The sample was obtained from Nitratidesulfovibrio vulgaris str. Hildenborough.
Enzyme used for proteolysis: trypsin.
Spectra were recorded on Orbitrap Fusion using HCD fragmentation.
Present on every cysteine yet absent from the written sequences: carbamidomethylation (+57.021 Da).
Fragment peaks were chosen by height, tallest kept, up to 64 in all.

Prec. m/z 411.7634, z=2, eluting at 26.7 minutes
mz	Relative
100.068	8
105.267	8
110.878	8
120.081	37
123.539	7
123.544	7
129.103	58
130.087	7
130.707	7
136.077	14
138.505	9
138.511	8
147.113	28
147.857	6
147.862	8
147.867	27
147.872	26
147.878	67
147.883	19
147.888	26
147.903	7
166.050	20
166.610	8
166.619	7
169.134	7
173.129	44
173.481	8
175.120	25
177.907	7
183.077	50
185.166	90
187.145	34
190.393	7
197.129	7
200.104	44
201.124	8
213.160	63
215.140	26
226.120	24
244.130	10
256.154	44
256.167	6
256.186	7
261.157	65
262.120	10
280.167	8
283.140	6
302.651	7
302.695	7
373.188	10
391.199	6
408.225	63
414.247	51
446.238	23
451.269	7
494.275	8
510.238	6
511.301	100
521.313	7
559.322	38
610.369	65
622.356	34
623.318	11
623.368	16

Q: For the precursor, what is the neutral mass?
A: 821.512 Da, obtained as 2 × (m/z − 1.00728).

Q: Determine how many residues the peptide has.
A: Its length is 8 residues.

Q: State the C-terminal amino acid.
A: Arginine, R.

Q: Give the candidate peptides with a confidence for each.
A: LVVPPAAR
Estimated confidence: 0.90

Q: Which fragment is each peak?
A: y1+ 175.120 | y4+ 414.247 | y5+ 511.301 | y5++ 256.154 | y6+ 610.369 | b2+ 213.160 | y5-NH3+ 494.275 | a2+ 185.166

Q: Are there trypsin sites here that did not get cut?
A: It has none.

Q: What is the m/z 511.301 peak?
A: The signal at m/z 511.301 corresponds to y5+, namely the last 5 residues (PPAAR), charge 1+.

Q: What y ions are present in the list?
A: y1, y4, y5 and y6.

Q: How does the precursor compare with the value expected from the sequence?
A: The calculated m/z equals 411.7634; accordingly, the error equals -0.1 ppm.